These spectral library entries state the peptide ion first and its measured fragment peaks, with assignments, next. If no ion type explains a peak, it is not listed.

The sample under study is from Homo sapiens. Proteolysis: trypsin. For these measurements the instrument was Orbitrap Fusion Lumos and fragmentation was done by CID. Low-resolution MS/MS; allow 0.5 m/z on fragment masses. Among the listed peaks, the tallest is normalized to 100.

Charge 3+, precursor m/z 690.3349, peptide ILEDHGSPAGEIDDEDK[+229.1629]
376.2 [56%] y1
377.2 [12%] y1 isotope
426.1 [6%] y5^2
473.2 [13%] y2-H2O or y6-H2O^2
482.4 [40%] y6^2
491.3 [100%] y2
492.3 [34%] y2 isotope
544.9 [12%] b11-H2O^2
554.1 [78%] b11^2
575.5 [15%] y8^2
601.5 [16%] b12-H2O^2
610.6 [77%] y9^2 or b12^2
620.3 [36%] y3
621.3 [18%] y3 isotope
659.2 [34%] y10^2
668.1 [69%] b13^2
725.8 [35%] b14^2
735.3 [49%] y4
736.3 [23%] y4 isotope
752.4 [37%] b7
790.2 [90%] b15^2
790.9 [12%] y13-H2O^2
832.4 [14%] y5-H2O
847.8 [57%] b16^2
849.4 [6%] b8
850.4 [85%] y5
851.4 [57%] y5 isotope
920.4 [21%] b9
963.4 [12%] y6
977.5 [5%] b10
978.5 [6%] y16^2
1106.4 [39%] b11
1219.5 [8%] b12
1220.5 [15%] y9
P(correct): 99%

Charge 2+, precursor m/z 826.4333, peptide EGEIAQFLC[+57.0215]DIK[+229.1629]
316.1 [6%] b3
376.3 [63%] y1
411.2 [13%] b4-H2O
482.2 [17%] b5-H2O
489.4 [29%] y2
500.2 [7%] b5
604.3 [36%] y3
610.3 [11%] b6-H2O
612.3 [8%] y8^2
628.3 [13%] b6
668.9 [11%] y9^2
733.4 [4%] y10^2
757.4 [39%] b7-H2O
764.4 [96%] y4
765.2 [6%] y4 isotope
775.3 [25%] b7
817.5 [8%] precursor-H2O^2
870.4 [13%] b8-H2O
877.5 [87%] y5
878.5 [4%] y5 isotope
888.4 [28%] b8
1024.6 [100%] y6
1048.5 [11%] b9
1134.6 [4%] y7-H2O
1135.6 [9%] y7-NH3
1145.5 [6%] b10-H2O
1152.6 [61%] y7
1153.5 [4%] y7 isotope
1163.5 [20%] b10
1223.6 [40%] y8
1248.5 [4%] a11
1258.5 [9%] b11-H2O
1276.5 [49%] b11
1277.6 [4%] b11 isotope
P(correct): 99%